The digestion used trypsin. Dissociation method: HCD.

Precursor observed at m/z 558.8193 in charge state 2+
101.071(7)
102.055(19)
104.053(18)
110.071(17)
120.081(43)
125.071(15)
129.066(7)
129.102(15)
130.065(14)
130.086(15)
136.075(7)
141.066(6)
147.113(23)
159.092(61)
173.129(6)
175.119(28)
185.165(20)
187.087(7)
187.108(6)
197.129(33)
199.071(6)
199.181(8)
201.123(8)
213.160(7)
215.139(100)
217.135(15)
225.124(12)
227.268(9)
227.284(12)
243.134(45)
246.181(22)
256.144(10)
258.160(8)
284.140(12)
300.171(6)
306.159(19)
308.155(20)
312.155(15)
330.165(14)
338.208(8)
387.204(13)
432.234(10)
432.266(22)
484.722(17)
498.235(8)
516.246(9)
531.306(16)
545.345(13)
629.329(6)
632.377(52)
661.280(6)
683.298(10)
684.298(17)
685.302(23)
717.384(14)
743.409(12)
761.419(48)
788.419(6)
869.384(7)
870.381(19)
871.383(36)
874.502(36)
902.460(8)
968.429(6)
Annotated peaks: y_1 +K 147.113 | y_2 +V 246.181 | y_4 +LW 545.345 | y_5 +S 632.377 | y_6 +E 761.419 | y_7 +L 874.502 | b_2 +EL 243.134 | y_1-H2O 129.102 | y_1-NH3 130.086 | y_6-H2O 743.409 | b_2-H2O 225.124 | b_3-H2O 338.208 | a_1 102.055 | a_2 215.139 | internal SL-CO 173.129 | internal SL 201.123 | internal LW 300.171 | internal LES-H2O 312.155 | internal LES 330.165 | internal SLW 387.204 | internal ESLW 516.246 | immonium W 159.092
Suggested sequence: ELLESLWVK
Match confidence: very strong, 99%
PTMs: none
Chemical formula: C53H85N11O15
Theoretical neutral mass: 1115.6227 Da
Backbone bonds with an ion: 6 of 8
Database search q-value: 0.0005
Observed mass: 1115.624 Da
Order taken from the database: E1-L2, L6-W7
Another precursor seems to contribute: IVSDGNGMNAWVAWR/3 at m/z 559.27, with y_1 175.119 | b_2 213.160 | y_3 432.234 | y_4 531.306 | y_5 717.384 | y_6 788.419 | y_7 902.460